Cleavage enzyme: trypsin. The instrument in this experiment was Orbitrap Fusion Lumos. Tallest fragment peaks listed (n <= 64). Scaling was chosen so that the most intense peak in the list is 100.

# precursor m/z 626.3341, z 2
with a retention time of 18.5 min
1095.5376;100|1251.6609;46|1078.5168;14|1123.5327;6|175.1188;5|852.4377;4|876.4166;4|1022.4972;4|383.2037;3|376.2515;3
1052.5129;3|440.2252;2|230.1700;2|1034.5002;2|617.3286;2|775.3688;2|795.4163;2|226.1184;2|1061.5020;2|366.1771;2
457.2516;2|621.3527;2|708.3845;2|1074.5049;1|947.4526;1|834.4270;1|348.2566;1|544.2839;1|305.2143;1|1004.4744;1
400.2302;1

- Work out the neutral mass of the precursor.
  First m/z − 1.00728, then × 2: 1250.654 Da.

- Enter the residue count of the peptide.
  Residue count: 10.

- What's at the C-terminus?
  Arginine (R)

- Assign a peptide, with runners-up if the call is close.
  {"[TMTpro]-ATGSSSGPQR": 0.99}

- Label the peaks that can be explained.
  175.1188  y1
305.2143  whole tag
348.2566  a1
376.2515  b1
383.2037  y3-NH3
400.2302  y3
440.2252  y4-NH3
457.2516  y4
544.2839  y5
617.3286  precursor-H2O 2+
621.3527  b4
708.3845  b5
775.3688  y8
795.4163  b6
834.4270  b7-H2O
852.4377  b7
876.4166  y9
1251.6609  precursor

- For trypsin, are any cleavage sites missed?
  Missed sites: 0.

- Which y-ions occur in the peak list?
  y1, y3, y4, y5, y8 and y9.